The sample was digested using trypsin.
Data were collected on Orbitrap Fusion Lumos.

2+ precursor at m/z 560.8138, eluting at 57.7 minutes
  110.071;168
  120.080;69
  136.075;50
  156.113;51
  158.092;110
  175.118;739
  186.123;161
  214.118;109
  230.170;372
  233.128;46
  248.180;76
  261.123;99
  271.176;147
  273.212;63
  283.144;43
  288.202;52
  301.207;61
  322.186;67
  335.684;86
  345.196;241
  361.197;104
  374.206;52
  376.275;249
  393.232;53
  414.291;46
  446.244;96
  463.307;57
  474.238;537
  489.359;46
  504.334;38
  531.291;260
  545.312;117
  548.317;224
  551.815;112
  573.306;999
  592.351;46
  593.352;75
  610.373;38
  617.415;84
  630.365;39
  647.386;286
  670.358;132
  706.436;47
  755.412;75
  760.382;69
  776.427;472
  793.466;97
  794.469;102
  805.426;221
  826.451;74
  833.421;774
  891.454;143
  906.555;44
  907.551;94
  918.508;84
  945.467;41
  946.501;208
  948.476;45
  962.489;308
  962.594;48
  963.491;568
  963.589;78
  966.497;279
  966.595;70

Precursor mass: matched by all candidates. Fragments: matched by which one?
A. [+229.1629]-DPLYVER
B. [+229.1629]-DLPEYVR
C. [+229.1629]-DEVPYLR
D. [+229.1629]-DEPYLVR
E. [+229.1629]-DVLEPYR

C. The b and y ions that match come to 4 for A, 4 for B, 11 for C, 6 for D and 4 for E.

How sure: confident
Assignments:
573.306 b3
833.421 b5
175.118 y1
474.238 b2
776.427 y6
230.170 whole tag
647.386 y5
531.291 y4-17
345.196 b1
548.317 y4
805.426 a5
946.501 b6
271.176 y2-17
670.358 b4
545.312 a3
158.092 y1-17
261.123 internal-PY
446.244 a2
918.508 a6
374.206 internal-PYL
288.202 y2
136.075 immonium Y
233.128 internal-PY-28
630.365 y5-17